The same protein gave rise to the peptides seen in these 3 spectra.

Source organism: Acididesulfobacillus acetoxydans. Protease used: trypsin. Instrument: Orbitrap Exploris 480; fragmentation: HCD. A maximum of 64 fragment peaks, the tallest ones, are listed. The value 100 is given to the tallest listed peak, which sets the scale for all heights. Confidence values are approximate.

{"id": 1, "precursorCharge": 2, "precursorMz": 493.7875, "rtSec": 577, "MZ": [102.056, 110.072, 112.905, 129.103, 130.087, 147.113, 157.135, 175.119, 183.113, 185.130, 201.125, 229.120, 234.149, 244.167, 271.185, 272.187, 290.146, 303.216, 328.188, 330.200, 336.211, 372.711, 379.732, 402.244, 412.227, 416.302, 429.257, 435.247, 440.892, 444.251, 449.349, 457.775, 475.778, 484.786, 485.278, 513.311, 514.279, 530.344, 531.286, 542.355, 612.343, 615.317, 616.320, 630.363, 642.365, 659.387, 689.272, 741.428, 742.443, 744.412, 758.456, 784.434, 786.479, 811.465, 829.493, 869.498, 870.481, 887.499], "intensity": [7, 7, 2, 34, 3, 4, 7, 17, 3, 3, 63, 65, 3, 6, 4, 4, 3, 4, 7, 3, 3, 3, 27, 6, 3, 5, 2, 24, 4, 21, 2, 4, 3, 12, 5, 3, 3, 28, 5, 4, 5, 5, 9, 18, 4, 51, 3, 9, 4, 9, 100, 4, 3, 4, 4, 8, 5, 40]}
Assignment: VEVENLRK (prob. 99%)
Explained peaks:
102.06 imm. E
129.10 y1-H2O
130.09 y1-NH3
147.11 y1
201.13 a2
229.12 b2
303.22 y2
328.19 b3
330.20 y5++
379.73 y6++
416.30 y3
435.25 y7-H2O++
444.25 y7++
484.79 precursor-H2O++
485.28 precursor-NH3++
530.34 y4
642.37 y5-NH3
659.39 y5
741.43 y6-NH3
758.46 y6
870.48 y7-NH3
887.50 y7

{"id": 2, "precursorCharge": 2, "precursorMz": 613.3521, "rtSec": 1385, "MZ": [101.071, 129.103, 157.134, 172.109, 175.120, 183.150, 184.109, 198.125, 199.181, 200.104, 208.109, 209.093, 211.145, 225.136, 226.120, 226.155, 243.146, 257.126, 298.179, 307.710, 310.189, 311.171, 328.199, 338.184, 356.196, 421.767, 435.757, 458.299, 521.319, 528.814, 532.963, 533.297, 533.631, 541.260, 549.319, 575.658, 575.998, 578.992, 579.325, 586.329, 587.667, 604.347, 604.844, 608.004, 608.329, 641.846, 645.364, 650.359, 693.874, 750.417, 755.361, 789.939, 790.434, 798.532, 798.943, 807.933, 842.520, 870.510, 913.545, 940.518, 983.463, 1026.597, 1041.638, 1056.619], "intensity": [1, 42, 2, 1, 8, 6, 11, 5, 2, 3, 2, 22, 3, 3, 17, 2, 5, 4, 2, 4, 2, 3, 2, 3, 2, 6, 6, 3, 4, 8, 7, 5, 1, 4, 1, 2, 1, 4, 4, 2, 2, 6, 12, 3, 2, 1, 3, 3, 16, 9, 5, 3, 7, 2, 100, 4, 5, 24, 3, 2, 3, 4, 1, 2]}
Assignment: QAGVPKVEIER (prob. 99%)
Explained peaks:
101.07 a1
172.11 a2
175.12 y1
200.10 b2
257.13 b3
328.20 a4
338.18 b4-H2O
356.20 b4
435.76 y7++
549.32 y10++
604.35 precursor-H2O++
604.84 precursor-NH3++
645.36 y5
870.51 y7
1026.60 y9

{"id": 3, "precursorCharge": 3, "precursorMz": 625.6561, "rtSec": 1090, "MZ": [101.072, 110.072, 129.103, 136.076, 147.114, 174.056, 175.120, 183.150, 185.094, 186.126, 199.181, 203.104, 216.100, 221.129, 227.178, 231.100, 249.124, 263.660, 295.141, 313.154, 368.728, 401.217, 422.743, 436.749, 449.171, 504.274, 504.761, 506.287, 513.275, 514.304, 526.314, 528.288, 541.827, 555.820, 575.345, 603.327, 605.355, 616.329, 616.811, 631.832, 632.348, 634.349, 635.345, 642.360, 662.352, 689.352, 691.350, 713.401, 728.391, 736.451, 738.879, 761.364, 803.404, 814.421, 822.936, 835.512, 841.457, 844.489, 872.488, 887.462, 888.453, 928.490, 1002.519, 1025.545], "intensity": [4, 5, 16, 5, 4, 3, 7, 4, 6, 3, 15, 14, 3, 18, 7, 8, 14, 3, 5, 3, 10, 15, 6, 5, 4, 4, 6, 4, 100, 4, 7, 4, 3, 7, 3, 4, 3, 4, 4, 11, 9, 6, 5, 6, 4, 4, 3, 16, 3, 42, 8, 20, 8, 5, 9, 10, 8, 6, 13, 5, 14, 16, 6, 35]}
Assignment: TEW[Dioxidation]YNEGKVPLHTLR (prob. 90%)
Explained peaks:
110.07 imm. H
136.08 imm. Y
175.12 y1
186.13 y3-H2O++
203.10 a2
231.10 b2
263.66 y4++
368.73 y6++
449.17 b3
526.31 y4
575.35 y10++
736.45 y6
814.42 y13-NH3++
822.94 y13++
887.46 y14++

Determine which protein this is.
Small ribosomal subunit protein uS3 (rpsC, A0A8S0XVA3).

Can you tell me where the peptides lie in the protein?
QAGVPKVEIER (48-58), VEVENLRK (81-88), TEWYNEGKVPLHTLR (164-178).

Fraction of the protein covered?
Of the 219 residues in the protein, the peptides cover 34, or 16%.